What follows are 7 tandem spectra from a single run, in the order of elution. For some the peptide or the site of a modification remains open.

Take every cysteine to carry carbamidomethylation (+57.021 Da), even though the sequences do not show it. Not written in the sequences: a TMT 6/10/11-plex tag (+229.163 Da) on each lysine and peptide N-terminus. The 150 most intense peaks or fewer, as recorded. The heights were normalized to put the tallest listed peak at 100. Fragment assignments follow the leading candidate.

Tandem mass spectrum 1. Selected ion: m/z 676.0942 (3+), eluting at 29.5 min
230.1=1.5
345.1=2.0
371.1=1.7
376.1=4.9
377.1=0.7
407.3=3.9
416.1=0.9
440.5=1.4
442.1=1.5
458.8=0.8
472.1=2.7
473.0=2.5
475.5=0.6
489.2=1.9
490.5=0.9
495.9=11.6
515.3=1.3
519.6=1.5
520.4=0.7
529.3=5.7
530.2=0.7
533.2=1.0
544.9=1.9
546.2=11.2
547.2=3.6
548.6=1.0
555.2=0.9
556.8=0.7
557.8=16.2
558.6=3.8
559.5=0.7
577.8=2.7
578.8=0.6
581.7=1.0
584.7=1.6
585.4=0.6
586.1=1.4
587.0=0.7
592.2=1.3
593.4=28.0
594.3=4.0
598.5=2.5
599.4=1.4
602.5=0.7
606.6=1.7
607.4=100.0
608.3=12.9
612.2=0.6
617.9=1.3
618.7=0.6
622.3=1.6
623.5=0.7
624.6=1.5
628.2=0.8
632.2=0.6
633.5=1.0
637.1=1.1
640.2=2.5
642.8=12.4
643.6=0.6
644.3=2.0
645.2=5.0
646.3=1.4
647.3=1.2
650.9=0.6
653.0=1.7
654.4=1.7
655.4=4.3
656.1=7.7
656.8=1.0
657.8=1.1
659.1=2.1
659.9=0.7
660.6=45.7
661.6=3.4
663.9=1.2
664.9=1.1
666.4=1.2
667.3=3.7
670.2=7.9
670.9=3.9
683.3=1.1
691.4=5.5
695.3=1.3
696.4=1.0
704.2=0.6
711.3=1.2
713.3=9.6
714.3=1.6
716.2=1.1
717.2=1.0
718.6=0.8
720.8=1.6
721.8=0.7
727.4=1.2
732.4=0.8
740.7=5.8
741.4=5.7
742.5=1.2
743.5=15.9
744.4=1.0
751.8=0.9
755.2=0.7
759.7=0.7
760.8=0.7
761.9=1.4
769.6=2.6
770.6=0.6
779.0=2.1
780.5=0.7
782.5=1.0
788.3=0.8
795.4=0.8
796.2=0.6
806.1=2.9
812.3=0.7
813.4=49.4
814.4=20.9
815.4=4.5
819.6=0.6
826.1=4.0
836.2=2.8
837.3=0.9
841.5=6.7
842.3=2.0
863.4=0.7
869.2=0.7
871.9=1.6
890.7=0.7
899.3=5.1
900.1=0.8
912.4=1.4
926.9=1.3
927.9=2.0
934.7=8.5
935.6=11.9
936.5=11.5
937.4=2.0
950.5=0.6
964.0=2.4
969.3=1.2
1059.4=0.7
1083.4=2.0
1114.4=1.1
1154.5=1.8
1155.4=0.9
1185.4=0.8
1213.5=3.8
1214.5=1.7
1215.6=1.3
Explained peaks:
- 376.1: y1
- 546.2: y3
- 645.2: y4
- 813.4: y6
- 407.3: y6^2
- 1083.4: y9
- 806.1: y12^2
- 841.5: y13^2
- 557.8: b7^2
- 1213.5: b8
- 607.4: b8^2
- 691.4: b10^2
- 740.7: b11^2
- 769.6: b12^2
- 826.1: b13^2
- 377.1: y1 13C
- 547.2: y3 13C
- 646.3: y4 13C
- 814.4: y6 13C
- 1214.5: b8 13C
What it could be:
#1 DAGLKNGVPAVGLK, very high, 99%
Modified residues: only the fixed ones | Protein match: Coatomer subunit alpha (COPA, P53621) | Location: 989-1002 | Precursor neutral mass: 2025.261 Da | Order taken from the database: G3-K5, N6-G7, P9-A10

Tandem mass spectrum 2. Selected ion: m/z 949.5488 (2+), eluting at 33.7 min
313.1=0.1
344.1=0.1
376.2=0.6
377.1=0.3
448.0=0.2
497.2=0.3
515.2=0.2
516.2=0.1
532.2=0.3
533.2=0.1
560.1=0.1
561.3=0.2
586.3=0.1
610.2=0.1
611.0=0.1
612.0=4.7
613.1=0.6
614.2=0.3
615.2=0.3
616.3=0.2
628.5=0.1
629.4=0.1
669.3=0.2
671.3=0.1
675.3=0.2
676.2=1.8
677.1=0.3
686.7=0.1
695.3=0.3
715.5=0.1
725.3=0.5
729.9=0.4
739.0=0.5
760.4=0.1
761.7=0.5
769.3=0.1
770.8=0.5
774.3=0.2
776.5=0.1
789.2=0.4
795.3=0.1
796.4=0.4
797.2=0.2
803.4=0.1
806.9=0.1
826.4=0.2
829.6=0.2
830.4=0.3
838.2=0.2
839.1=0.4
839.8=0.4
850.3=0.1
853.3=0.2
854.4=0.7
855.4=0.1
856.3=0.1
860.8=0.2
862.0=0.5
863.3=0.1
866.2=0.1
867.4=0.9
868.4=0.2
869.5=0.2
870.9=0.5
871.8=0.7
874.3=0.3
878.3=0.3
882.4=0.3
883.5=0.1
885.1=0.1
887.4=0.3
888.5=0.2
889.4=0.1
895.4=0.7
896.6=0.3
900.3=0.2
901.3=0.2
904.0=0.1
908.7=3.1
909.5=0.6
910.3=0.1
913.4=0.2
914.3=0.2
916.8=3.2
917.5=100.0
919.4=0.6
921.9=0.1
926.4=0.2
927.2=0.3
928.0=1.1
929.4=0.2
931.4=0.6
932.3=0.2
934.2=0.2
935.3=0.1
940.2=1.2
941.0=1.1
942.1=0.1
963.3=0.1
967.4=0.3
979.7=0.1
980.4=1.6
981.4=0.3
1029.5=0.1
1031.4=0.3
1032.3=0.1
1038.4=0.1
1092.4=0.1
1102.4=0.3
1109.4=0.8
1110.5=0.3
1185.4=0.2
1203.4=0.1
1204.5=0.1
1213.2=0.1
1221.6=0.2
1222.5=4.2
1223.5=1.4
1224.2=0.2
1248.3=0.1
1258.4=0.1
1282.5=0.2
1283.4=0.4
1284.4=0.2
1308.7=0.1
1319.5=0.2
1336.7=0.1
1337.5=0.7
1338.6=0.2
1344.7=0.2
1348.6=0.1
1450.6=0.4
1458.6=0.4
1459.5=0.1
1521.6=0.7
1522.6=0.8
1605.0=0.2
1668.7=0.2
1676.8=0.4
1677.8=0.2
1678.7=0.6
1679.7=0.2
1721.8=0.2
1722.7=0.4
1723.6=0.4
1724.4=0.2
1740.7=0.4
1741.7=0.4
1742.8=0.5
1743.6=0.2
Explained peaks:
- 1222.5: y8
- 612.0: y8^2
- 1223.5: y8 13C
What it could be:
#1 M[+15.9949]ALDIEIATYRK, low, 60%
Precursor neutral mass: 1897.083 Da

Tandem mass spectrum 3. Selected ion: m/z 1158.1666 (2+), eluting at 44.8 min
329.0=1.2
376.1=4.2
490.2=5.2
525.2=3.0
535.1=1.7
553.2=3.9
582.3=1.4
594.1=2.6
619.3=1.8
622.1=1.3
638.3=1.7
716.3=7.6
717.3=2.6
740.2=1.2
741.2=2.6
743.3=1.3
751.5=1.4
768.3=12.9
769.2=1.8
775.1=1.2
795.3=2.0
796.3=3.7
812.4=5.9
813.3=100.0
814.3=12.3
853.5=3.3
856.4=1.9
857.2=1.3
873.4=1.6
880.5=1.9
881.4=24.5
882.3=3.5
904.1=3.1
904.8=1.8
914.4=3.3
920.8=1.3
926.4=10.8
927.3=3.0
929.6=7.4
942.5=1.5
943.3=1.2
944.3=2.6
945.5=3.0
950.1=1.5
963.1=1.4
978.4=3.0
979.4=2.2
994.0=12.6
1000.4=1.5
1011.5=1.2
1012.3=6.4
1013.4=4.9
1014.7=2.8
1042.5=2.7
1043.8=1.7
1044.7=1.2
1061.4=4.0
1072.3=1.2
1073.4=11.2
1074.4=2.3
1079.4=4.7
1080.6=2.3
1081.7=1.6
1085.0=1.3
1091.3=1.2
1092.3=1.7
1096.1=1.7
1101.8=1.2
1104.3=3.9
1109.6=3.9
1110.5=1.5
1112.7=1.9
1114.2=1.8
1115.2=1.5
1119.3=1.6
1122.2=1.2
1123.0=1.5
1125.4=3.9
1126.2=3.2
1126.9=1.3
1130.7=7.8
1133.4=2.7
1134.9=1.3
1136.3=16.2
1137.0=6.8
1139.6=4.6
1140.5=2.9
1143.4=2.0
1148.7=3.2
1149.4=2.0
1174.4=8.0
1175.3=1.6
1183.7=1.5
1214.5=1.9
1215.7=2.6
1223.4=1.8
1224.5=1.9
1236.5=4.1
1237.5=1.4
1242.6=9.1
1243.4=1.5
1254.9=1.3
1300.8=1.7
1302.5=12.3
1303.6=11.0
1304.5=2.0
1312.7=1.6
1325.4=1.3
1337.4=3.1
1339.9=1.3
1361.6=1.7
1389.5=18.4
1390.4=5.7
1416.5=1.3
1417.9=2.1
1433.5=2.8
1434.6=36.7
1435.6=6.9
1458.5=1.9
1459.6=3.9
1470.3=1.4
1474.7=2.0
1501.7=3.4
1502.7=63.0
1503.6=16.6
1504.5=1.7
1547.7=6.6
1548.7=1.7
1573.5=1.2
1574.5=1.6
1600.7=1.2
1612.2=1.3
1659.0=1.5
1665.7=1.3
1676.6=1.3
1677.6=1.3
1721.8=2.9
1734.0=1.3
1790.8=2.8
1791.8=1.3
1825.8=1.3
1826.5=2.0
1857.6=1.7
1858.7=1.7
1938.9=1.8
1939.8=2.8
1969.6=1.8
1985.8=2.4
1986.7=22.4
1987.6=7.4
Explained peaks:
- 376.1: y1
- 490.2: y2
- 716.3: y4
- 813.3: y5
- 926.4: y6
- 1073.4: y7
- 1236.5: y8
- 1434.6: y10
- 1547.7: y11
- 1790.8: y14
- 945.5: y15^2
- 994.0: y16^2
- 525.2: b3
- 768.3: b6
- 881.4: b7
- 978.4: b8
- 1079.4: b9
- 1242.6: b10
- 1389.5: b11
- 1502.7: b12
- 1939.8: b16
- 795.3: y5-H2O
- 796.3: y5-NH3
- 853.5: a7
- 1474.7: a12
- 717.3: y4 13C
- 769.2: b6 13C
- 814.3: y5 13C
- 882.3: b7 13C
- 927.3: y6 13C
- 979.4: b8 13C
- 1074.4: y7 13C
- 1237.5: y8 13C
- 1243.4: b10 13C
- 1390.4: b11 13C
- 1435.6: y10 13C
- 1503.6: b12 13C
- 1548.7: y11 13C
- 1791.8: y14 13C
What it could be:
#1 VPVGGELPTYFLPPENK, high, 90%
Modified residues: only the fixed ones | Protein match: Tetratricopeptide repeat protein 17 (TTC17, Q96AE7) | Location: 513-529 | Precursor neutral mass: 2314.319 Da | Order taken from the database: G4-E6, P14-E15

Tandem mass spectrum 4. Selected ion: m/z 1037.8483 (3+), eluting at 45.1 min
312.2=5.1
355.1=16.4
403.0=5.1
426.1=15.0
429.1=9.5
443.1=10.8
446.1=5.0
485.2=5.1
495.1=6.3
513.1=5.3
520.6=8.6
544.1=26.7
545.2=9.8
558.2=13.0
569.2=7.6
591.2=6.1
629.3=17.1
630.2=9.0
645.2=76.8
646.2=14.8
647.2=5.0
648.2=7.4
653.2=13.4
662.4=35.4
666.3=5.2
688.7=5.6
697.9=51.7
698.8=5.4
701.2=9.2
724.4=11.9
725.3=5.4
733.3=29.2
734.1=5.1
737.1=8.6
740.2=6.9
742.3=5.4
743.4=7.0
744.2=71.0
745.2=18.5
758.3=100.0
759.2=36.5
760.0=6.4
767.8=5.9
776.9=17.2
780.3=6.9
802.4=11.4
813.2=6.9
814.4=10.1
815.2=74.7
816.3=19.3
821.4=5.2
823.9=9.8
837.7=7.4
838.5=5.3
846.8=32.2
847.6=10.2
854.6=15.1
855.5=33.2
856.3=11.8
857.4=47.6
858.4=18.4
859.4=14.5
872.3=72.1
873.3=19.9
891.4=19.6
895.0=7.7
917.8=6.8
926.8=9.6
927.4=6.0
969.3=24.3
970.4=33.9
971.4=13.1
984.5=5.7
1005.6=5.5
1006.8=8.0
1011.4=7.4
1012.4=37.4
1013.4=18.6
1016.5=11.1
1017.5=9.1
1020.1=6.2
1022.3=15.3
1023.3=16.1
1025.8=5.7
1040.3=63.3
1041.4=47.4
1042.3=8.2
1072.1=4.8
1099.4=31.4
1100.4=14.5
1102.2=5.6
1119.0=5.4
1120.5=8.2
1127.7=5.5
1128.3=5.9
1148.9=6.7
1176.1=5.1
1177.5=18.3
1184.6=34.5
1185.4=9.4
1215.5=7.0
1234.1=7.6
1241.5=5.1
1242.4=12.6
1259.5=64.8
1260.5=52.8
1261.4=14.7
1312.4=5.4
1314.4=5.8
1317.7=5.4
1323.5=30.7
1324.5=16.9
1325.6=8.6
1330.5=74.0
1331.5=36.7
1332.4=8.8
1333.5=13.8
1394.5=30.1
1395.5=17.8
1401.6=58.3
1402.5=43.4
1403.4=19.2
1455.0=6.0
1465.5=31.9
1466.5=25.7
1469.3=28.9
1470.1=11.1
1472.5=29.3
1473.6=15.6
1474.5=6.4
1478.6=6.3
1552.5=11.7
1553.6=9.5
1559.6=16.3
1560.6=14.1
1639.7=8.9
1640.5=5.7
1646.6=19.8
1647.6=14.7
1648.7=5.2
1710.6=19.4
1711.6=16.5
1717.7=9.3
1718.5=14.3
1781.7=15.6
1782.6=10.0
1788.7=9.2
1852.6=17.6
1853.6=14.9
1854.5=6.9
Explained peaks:
- 443.1: y3
- 544.1: y4
- 645.2: y5
- 758.3: y6
- 857.4: y7
- 970.4: y8
- 1099.4: y9
- 1259.5: y10
- 1330.5: y11
- 1401.6: y12
- 701.2: y12^2
- 1472.5: y13
- 1559.6: y14
- 780.3: y14^2
- 1646.6: y15
- 823.9: y15^2
- 1717.7: y16
- 1788.7: y17
- 1072.1: y20^2
- 1120.5: y21^2
- 1148.9: y22^2
- 1184.6: y23^2
- 429.1: b2
- 558.2: b3
- 629.3: b4
- 744.2: b5
- 815.2: b6
- 872.3: b7
- 969.3: b8
- 1040.3: b9
- 1323.5: b11
- 1394.5: b12
- 1465.5: b13
- 1552.5: b14
- 776.9: b14^2
- 1639.7: b15
- 1710.6: b16
- 1781.7: b17
- 891.4: b17^2
- 1852.6: b18
- 926.8: b18^2
- 1006.8: b19^2
- 1177.5: b22^2
- 1234.1: b23^2
- 1469.3: b27^2
- 740.2: y6-H2O
- 1241.5: y10-H2O
- 1312.4: y11-H2O
- 1022.3: b9-H2O
- 767.8: b14-H2O^2
- 846.8: b16-H2O^2
- 917.8: b18-H2O^2
- 1119.0: b21-H2O^2
- 1012.4: a9
- 520.6: y14^3 or b9^2
- 1242.4: y10-NH3 or y24^2
- 545.2: y4 13C
- 630.2: b4 13C
- 646.2: y5 13C
- 745.2: b5 13C
- 759.2: y6 13C
- 816.3: b6 13C
- 858.4: y7 13C
- 873.3: b7 13C
- 971.4: y8 13C
- 1041.4: b9 13C
- 1100.4: y9 13C
- 1260.5: y10 13C
- 1324.5: b11 13C
- 1331.5: y11 13C
- 1395.5: b12 13C
- 1402.5: y12 13C
- 1466.5: b13 13C
- 1473.6: y13 13C
- 1553.6: b14 13C
- 1560.6: y14 13C
- 1640.5: b15 13C
- 1647.6: y15 13C
- 1711.6: b16 13C
- 1782.6: b17 13C
- 1853.6: b18 13C
What it could be:
#1 AQEADAGPAPWAASSAAACELVLTTMHR, very high, 99%
Modified residues: only the fixed ones | Protein match: Rab11 family-interacting protein 5 (RAB11FIP5, Q9BXF6) | Location: 88-115 | Precursor neutral mass: 3110.523 Da | Order taken from the database: A1-Q2, P10-W11, M26-H27

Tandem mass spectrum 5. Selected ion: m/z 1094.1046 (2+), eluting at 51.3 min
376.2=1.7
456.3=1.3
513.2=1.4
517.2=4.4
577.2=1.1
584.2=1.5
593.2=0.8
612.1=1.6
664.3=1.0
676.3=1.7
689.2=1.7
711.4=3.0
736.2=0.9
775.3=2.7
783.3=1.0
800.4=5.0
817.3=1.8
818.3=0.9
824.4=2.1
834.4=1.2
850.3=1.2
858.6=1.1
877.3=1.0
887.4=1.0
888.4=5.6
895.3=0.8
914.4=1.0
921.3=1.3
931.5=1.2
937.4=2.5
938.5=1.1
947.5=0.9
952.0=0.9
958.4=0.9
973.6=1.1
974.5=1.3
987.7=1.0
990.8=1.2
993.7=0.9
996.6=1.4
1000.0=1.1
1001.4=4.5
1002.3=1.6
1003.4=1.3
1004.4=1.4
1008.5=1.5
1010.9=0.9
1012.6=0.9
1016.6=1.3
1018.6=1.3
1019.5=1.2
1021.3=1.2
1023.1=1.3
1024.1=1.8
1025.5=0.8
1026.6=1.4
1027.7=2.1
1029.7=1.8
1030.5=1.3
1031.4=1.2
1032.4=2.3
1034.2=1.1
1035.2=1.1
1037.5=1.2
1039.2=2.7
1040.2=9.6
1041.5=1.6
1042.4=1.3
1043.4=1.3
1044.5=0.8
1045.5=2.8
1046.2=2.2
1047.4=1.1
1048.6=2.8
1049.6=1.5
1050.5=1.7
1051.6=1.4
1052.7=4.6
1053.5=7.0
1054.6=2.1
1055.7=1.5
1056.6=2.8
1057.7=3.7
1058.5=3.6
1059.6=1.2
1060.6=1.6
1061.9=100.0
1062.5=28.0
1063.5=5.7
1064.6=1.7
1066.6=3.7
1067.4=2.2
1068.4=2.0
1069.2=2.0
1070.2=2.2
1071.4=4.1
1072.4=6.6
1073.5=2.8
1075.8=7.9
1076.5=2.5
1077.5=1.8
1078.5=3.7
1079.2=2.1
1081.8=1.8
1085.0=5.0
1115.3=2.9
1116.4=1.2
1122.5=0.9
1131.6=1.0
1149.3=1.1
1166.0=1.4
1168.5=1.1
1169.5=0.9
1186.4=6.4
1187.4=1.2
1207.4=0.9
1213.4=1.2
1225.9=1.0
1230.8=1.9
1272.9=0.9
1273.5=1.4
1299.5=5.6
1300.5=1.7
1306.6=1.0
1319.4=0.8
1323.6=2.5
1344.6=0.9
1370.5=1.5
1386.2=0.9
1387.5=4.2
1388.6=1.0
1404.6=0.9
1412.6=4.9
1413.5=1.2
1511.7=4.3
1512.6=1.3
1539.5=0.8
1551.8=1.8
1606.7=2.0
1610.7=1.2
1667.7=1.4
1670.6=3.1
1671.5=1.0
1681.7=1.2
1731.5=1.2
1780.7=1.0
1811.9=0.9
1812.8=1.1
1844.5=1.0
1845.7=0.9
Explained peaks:
- 517.2: y5
- 1115.3: y11
- 1412.6: y14
- 1511.7: y15
- 775.3: b5
- 1072.4: b8
- 1670.6: b14
- 800.4: y8-NH3
- 1085.0: p-H2O^2
- 1073.5: b8 13C
- 1116.4: y11 13C
- 1413.5: y14 13C
- 1512.6: y15 13C
- 1671.5: b14 13C
What it could be:
#1 EM[+15.9949]AVVLLANLAQGDSLAAR, high, 90%
Modified residues: oxidation on M2 | Protein match: AT-rich interactive domain-containing protein 1A (ARID1A, O14497) | Location: 2165-2183 | Precursor neutral mass: 2186.195 Da | Order taken from the database: E1-V4, L6-A8, N9-D14, S15-R19

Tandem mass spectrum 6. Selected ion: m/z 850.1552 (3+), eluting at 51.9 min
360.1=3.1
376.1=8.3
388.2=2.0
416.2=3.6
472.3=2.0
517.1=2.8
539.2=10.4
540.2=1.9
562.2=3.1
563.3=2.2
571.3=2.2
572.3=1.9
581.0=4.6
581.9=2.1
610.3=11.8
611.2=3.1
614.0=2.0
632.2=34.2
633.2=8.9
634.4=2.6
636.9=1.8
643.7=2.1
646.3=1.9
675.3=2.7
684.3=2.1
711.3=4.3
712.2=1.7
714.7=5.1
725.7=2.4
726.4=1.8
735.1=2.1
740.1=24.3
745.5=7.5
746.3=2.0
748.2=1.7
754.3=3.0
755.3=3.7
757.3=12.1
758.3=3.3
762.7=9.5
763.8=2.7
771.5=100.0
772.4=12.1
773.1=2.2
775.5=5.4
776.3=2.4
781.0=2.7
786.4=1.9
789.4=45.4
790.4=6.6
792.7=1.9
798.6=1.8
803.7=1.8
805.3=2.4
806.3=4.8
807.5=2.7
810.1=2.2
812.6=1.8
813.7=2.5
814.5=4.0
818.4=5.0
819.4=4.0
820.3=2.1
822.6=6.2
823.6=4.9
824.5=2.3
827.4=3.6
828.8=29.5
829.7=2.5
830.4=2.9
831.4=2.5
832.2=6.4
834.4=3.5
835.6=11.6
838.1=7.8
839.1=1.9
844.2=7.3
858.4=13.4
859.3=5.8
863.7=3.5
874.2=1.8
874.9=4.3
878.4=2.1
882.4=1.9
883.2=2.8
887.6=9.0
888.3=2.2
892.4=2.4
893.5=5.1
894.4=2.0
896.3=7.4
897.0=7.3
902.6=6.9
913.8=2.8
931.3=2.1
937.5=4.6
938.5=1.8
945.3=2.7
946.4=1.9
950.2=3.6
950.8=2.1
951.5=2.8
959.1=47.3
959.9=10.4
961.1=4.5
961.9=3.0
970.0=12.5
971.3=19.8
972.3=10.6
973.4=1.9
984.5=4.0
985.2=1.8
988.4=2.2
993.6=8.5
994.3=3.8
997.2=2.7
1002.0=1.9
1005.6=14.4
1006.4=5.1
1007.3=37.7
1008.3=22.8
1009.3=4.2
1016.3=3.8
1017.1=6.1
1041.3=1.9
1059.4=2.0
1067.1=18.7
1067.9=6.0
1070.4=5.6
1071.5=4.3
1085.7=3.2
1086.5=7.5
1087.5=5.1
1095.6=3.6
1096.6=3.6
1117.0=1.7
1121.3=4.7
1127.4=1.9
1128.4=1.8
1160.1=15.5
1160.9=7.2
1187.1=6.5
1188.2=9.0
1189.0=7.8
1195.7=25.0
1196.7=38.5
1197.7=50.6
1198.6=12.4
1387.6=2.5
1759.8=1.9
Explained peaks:
- 376.1: y1
- 539.2: y2
- 610.3: y3
- 757.3: y4
- 858.4: y5
- 971.3: y6
- 771.5: y9^2
- 828.8: y10^2
- 902.6: y11^2
- 959.1: y12^2
- 1067.1: y14^2
- 416.2: b1
- 517.1: b2
- 632.2: b3
- 892.4: b5
- 1007.3: b6
- 740.1: b8^2
- 789.4: b9^2
- 970.0: b12^2
- 1005.6: b13^2
- 887.6: b11-H2O^2
- 388.2: a1
- 540.2: y2 13C
- 611.2: y3 13C
- 633.2: b3 13C
- 758.3: y4 13C
- 859.3: y5 13C
- 972.3: y6 13C
- 1008.3: b6 13C
What it could be:
#1 WTDLFDNKVLTFAYK, very high, 99%
Modified residues: only the fixed ones | Protein match: Tripeptidyl-peptidase 2 (TPP2, P29144) | Location: 1173-1187 | Precursor neutral mass: 2547.444 Da | Order taken from the database: N7-K8

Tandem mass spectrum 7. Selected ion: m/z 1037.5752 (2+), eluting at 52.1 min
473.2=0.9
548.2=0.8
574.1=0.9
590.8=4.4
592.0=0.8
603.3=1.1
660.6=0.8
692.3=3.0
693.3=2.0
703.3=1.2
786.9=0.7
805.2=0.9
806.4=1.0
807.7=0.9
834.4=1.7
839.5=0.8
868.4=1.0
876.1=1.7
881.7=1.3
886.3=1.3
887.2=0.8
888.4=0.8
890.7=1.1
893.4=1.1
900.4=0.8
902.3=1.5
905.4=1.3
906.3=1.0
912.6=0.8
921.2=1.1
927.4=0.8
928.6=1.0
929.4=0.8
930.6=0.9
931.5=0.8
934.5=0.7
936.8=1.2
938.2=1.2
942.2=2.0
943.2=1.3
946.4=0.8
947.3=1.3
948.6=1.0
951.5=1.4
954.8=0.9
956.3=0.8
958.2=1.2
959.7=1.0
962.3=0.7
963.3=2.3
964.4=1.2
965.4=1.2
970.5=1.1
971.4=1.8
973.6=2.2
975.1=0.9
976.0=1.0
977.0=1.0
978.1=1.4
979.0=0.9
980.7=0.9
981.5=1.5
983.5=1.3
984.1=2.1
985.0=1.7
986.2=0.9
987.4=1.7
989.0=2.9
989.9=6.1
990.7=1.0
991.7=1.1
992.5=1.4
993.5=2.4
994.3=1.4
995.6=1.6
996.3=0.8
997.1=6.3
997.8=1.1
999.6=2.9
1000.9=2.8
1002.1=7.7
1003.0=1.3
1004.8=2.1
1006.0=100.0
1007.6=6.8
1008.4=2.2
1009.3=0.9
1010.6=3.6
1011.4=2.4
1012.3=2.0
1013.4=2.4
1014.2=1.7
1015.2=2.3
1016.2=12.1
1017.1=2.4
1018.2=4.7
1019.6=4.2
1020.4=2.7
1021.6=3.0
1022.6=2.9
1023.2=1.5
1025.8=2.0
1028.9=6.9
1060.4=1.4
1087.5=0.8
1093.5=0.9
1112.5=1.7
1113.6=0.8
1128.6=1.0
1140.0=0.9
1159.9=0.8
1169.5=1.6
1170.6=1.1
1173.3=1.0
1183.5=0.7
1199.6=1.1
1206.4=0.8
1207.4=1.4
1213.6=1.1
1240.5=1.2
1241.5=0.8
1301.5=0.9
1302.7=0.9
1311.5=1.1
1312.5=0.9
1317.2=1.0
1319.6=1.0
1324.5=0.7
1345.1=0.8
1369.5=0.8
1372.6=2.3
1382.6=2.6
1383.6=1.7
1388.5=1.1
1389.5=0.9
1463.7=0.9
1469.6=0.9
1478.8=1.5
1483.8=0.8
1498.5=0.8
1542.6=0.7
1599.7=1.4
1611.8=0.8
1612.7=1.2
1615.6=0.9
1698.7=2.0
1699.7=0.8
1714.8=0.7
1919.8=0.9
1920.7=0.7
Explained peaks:
- 1382.6: y11
- 692.3: b4
- 1383.6: y11 13C
What it could be:
#1 FSLDAAAGMLYLESK, high, 90%
Modified residues: only the fixed ones | Protein match: Tyrosine-protein kinase Fer (FER, P16591) | Location: 664-678 | Precursor neutral mass: 2073.136 Da | Order taken from the database: F1-D4, A5-K15

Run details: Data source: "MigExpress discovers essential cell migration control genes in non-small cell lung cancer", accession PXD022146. The sample analysed here came from Homo sapiens. Enzyme used for proteolysis: trypsin. The instrument in this experiment was Orbitrap Fusion Lumos; ions were fragmented by CID. Fragment tolerance: 0.5 m/z.